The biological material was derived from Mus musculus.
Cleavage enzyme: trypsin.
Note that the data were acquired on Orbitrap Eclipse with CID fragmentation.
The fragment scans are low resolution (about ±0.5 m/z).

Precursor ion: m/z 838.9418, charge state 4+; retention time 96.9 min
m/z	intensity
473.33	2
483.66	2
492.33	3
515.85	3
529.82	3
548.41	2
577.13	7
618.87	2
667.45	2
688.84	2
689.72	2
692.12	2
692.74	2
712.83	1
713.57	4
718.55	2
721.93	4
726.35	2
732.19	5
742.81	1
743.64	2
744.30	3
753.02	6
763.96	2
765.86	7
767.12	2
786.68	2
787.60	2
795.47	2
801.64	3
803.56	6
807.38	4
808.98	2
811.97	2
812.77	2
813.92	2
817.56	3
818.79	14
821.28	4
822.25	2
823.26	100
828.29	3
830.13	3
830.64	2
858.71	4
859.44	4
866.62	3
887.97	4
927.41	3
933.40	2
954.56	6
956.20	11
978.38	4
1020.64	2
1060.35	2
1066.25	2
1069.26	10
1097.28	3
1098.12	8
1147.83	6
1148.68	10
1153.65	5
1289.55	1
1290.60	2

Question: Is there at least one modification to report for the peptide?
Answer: Yes. Present: a TMT 6/10/11-plex tag on the N-terminus and oxidation on M5.

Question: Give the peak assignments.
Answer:
473.33	b6(2+)
492.33	y4
529.82	b7(2+)
721.93	b11(2+)
818.79	b13(2+)
821.28	y7
822.25	y7 isotope
823.26	y14(2+)
956.20	y17(2+)
1069.26	y19(2+)

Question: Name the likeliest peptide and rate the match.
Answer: [+229.1629]-RILEM[+15.9949]GITGPEGHALSRPEELEAEAVFR - firm, 99%

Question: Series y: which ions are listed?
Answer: y4, y7, y14, y17 and y19.

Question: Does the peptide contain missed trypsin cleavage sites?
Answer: Missed cleavage count: 1; located after R1.